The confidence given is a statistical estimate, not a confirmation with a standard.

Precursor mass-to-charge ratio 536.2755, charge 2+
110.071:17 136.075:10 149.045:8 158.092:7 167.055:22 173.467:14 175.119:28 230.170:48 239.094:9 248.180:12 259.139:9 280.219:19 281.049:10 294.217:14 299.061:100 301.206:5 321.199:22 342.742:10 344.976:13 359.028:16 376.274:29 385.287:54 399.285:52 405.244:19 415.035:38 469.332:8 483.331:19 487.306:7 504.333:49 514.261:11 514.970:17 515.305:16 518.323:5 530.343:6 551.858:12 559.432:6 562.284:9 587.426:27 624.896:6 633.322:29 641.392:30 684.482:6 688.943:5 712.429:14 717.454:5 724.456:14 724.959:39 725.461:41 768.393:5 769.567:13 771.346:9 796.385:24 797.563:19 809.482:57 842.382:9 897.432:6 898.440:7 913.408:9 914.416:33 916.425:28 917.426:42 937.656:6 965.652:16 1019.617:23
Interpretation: [+229.1629]-AC[+57.0215]TAYTR
Estimated confidence: 90%
Modified residues: a TMT 6/10/11-plex tag on the N-terminus and carbamidomethylation on C2 | Elemental formula: C42[13C]4H75N12[15N]O14S | Theoretical neutral mass: 1070.5382 Da | Matched intensity: 15% | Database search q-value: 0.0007 | Taxon: Chaetomium thermophilum | Residues whose order the peaks leave open: C2-T3
Peak identities: whole tag at 230.170 | b4 at 633.322 | y1 at 175.119 | b5 at 796.385 | immonium Y at 136.075 | y2-NH3 at 259.139 | y6 at 771.346 | b3 at 562.284 | y1-NH3 at 158.092 | b6 M+1 at 898.440 | b6 at 897.432 | b1 at 301.206 | a5 at 768.393
Looks chimeric with: [+229.1629]-K[+229.1629]PIPAHQK[+229.1629] (3+), giving y1 at 376.274 | y2 at 504.333 | y3 at 641.392 | b2 at 684.482 | y4 at 712.429 | b3 at 797.563 | y5 at 809.482 | b5 at 965.652 | y7 at 1019.617

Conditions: In terms of species, the sample is from Thermochaetoides thermophila. Conditions of this sample: strain: CGMCC 3.17990; material: mycelium; medium: CCM medium; time: 3 days growth; temperature: 30, 50 and 55 °C mixed in one TMT set; fraction: 10. The proteins were cleaved with trypsin. Mass spectrometer Q Exactive Plus, fragmentation HCD.